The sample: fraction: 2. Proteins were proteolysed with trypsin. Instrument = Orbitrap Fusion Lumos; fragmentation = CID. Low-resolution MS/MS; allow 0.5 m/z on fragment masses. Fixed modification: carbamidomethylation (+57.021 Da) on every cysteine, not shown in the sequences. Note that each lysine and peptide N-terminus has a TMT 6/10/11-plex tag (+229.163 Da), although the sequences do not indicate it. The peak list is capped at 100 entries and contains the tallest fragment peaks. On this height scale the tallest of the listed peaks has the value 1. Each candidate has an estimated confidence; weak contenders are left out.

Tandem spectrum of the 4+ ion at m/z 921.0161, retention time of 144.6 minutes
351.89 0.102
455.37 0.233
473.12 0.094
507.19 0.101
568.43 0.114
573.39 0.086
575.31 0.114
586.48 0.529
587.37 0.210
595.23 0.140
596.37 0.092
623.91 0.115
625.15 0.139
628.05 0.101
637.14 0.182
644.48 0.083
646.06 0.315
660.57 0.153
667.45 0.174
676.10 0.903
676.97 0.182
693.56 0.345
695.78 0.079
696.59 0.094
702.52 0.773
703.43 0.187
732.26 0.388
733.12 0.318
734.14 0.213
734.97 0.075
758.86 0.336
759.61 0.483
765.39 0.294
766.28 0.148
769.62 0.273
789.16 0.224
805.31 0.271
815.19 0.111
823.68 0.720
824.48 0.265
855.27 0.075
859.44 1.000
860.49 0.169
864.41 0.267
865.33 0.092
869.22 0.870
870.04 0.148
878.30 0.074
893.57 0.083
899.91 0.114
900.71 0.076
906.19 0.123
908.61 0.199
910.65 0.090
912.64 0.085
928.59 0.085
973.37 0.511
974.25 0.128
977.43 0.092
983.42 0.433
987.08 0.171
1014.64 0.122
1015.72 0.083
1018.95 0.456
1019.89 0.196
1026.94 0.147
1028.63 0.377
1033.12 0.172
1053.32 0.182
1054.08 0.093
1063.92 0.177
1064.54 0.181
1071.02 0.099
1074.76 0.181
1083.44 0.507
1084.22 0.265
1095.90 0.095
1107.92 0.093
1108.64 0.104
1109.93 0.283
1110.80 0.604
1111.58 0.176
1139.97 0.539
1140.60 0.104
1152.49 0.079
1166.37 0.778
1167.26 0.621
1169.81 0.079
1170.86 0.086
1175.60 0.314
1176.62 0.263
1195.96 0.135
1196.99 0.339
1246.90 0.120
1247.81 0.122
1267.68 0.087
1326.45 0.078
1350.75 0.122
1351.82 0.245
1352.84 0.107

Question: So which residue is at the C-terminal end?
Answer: L/I = leucine or isoleucine.

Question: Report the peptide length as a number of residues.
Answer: A total of 28 residues.

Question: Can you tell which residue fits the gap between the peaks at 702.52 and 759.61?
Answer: It works out to 57.09, which fits glycine (G) (residue mass 57.02).

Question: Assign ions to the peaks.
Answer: 586.48 y3 +KPL, 1350.75 y10, 676.10 y10++, 789.16 y12++ +IL, 869.22 y13++ +C, 983.42 y15++ +LD, 1018.95 y16++ +A, 1083.44 y17++ +E, 1139.97 y18++ +L, 1246.90 y20++ +TL, 702.52 b2 +KD, 759.61 b3 +G, 473.12 b5++ +NA, 646.06 b9++, 758.86 b11++ +LL, 823.68 b12++ +E, 973.37 b15++ +ALD, 1053.32 b16++ +C, 1109.93 b17++ +I, 1166.37 b18++ +L, 568.43 y3-H2O, 878.30 y22-H2O+++, 1014.64 b6-NH3, 703.43 b2 M+1, 1015.72 b6-NH3 M+1

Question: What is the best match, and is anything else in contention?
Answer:
1. KDGNASGTTLLEALDCILPPTRPTDKPL - confident